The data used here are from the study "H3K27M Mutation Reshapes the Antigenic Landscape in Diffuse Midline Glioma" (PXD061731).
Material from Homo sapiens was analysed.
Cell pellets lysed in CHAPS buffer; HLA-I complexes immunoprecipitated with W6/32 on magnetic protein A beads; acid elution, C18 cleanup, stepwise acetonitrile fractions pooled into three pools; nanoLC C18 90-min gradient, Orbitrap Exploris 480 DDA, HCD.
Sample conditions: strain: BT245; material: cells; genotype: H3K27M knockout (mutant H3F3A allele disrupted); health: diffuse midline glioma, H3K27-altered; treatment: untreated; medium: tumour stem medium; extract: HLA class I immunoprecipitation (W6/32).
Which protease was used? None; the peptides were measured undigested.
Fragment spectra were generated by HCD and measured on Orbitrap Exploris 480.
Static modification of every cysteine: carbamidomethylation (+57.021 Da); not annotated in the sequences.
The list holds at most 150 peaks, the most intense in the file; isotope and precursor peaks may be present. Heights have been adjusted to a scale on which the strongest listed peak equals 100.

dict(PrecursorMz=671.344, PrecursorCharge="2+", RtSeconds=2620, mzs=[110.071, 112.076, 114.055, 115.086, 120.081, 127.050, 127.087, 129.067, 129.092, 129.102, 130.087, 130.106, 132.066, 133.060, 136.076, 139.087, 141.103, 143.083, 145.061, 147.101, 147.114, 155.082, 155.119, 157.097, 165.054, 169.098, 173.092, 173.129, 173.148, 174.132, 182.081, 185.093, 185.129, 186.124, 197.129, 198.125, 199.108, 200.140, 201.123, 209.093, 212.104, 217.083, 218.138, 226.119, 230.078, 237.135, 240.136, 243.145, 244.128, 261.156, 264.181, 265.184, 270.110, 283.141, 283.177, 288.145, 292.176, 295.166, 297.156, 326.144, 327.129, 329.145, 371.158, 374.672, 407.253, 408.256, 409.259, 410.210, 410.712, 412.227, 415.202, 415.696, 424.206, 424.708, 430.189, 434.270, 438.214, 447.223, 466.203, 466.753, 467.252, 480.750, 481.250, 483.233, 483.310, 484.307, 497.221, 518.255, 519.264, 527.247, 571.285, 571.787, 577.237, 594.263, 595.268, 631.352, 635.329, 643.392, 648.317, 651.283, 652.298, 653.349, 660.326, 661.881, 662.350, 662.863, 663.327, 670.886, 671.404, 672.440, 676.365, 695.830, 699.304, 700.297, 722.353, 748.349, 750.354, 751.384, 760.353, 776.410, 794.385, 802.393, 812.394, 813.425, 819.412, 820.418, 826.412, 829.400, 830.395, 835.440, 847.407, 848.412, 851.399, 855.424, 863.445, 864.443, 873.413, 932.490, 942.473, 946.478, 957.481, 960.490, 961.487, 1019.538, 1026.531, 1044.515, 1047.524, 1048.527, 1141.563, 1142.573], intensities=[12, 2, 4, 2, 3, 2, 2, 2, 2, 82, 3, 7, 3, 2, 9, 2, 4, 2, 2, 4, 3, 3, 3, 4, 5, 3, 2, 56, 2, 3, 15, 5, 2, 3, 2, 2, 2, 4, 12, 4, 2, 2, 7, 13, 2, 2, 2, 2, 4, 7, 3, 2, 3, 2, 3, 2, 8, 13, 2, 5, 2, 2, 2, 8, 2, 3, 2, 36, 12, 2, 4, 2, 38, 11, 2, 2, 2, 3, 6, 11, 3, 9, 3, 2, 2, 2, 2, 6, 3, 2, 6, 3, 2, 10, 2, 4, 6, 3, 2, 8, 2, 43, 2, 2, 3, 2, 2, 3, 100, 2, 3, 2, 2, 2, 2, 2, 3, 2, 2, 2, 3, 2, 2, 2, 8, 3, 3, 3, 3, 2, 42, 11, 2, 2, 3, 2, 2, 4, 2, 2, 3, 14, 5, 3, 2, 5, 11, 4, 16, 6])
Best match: SLPSGSHQGPVIY (almost certain, 99%)
Chemical formula: C60H92N16O19
Theoretical neutral mass: 1340.6725 Da
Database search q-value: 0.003
From protein: Myelin protein zero-like protein 1 (MPZL1, O95297)
Position in protein: 229-241
Peak assignments:
| m/z | ion |
|---|---|
| 110.071 | imm(H) |
| 136.076 | imm(Y) |
| 173.129 | a2 |
| 174.132 | a2 M+1 |
| 182.081 | y1 |
| 201.123 | b2 |
| 283.141 | internal-QGP |
| 295.166 | y2 |
| 329.145 | internal-PSGS |
| 466.203 | internal-PSGSH |
| 571.285 | y11^2 |
| 571.787 | y11^2 M+1 |
| 594.263 | internal-PSGSHQ |
| 595.268 | internal-PSGSHQ M+1 |
| 648.317 | b7-18 |
| 676.365 | y6 |
| 794.385 | b8 |
| 813.425 | y7 |
| 851.399 | b9 |
| 957.481 | y9 |
| 1044.515 | y10 |
| 1047.524 | b11 |
| 1048.527 | b11 M+1 |
| 1141.563 | y11 |
| 1142.573 | y11 M+1 |